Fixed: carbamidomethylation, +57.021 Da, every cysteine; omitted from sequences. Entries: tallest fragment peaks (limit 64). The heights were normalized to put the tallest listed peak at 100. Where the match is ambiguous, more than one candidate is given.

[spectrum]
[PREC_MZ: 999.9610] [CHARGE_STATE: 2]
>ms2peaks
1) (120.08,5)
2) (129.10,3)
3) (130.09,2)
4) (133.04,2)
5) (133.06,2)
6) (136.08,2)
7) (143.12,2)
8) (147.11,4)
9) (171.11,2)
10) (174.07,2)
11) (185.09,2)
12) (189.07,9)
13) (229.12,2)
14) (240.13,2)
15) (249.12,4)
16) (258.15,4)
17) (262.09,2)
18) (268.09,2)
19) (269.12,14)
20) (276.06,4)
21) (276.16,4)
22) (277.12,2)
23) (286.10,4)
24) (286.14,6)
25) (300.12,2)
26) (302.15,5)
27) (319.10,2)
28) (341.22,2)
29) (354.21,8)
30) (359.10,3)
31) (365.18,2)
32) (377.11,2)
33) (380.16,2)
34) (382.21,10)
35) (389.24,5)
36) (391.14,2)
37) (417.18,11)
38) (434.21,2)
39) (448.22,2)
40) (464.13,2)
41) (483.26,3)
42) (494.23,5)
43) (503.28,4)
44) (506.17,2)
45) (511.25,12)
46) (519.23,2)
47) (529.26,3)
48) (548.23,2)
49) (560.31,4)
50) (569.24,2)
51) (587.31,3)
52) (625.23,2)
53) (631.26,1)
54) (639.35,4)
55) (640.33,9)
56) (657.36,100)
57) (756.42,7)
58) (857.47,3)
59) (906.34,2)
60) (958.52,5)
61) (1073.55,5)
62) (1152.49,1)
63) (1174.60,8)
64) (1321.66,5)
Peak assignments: y1 +K 147.11 | y2 +E 276.16 | y3 +L 389.24 | y4 +N 503.28 | y5 +G 560.31 | y6 +P 657.36 | y7 +V 756.42 | y8 +T 857.47 | y9 +T 958.52 | y10 +D 1073.55 | y11 +T 1174.60 | y12 +F 1321.66 | b2 +MG 189.07 | b3 +I 302.15 | b4 +D 417.18 | y1-H2O 129.10 | y1-NH3 130.09 | y2-H2O 258.15 | y6-H2O 639.35 | y6-NH3 640.33 | internal GI-CO 143.12 | internal GI 171.11 | internal ID 229.12 | internal TF 249.12 | internal CT 262.09 | internal PGN 269.12 | internal DC 276.06 | internal GID 286.14 | internal DCT-H2O 359.10 | internal DCT 377.11 | internal PGNL 382.21 | internal PGNLE 511.25 | Imm-F 120.08 | Imm-C(cam) 133.04
Call: MGIDCTFTDTTVPGNLEK
Confidence: 99%
Modifications: only the fixed ones
Formula: C84H135N21O31S2
Theoretical neutral mass: 1997.9074 Da
Error: +0.0 ppm
Explained intensity: 79%
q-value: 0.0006
Species: Spodoptera frugiperda
Measured neutral mass: 1997.907 Da
Order taken from the database: M1-G2, C5-T6

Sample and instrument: Organisms in this study: Spodoptera frugiperda and Trichoplusia ni. Conditions of this sample: strain: Sf21; material: cells; extract: tryptic peptides, high pH reversed-phase prefractionated; method: MaxQuant Andromeda peak list, HCD FTMS. Cleavage enzyme: trypsin. The peak lists were processed by MaxQuant, which moves fragments of known charge to their 1+ m/z.